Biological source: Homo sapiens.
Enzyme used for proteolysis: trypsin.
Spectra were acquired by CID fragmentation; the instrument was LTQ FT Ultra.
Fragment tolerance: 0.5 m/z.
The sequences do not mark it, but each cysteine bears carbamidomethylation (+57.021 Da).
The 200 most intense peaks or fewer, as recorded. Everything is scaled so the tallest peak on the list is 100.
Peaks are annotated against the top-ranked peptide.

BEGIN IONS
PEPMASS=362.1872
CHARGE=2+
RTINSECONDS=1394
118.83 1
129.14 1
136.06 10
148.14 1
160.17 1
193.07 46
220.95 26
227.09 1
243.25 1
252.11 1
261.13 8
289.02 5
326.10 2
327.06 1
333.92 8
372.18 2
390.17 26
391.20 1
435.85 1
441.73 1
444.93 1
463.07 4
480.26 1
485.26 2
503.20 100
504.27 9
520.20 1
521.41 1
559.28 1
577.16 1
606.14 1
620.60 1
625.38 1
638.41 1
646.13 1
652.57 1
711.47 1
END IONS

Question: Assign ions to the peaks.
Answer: y3 +GGK 261.13, y4 +E 390.17, y5 +L 503.20, b2 +GY 220.95, b4 +LE 463.07, y4-H2O 372.18, a2 193.07, b3 or y6++ 333.92, imm(Y) 136.06, y4 13C 391.20, y5 13C 504.27

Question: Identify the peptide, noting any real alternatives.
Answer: GYLEGGK (confident, 98%)

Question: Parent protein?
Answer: Serine protease 1 (PRSS1, P00760, Bos taurus), residues 187 to 193.

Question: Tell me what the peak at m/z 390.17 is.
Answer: Ion: y4. m/z: 390.17. Corresponds to the last 4 residues (EGGK), charge 1+.